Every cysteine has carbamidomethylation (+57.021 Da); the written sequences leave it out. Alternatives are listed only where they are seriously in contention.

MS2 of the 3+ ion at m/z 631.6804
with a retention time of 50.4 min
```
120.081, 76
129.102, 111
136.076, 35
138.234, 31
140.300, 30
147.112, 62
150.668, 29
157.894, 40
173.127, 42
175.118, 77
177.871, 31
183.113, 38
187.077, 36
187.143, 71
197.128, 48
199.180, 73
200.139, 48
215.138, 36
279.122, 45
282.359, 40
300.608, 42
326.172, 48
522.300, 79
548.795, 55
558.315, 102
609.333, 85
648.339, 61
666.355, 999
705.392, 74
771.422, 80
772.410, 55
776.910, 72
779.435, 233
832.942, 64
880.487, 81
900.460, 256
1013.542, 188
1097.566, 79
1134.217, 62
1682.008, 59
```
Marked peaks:
- 120.081: imm(F)
- 175.118: y1
- 187.143: int. TL-28
- 197.128: int. TL-18
- 215.138: int. TL
- 522.300: y4
- 548.795: b10-18^2+
- 609.333: y5
- 648.339: y6-18
- 666.355: y6
- 771.422: b7
- 779.435: y7
- 880.487: y8
- 900.460: b8
- 1013.542: b9
- 1097.566: b10-17
Peptide call: KVVDDTLELTLGSTVFR
Estimated confidence: firm, 99%
Monoisotopic mass: 1892.0255 Da
Explained intensity: 66%
Source protein: A-kinase anchor protein 11 (AKAP11, Q9UKA4)
Position in protein: 1546-1562
Organism: Homo sapiens
Neutral mass: 1892.019 Da

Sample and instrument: Organism: Homo sapiens. The enzyme used for digestion was trypsin. How were the ions fragmented? By HCD.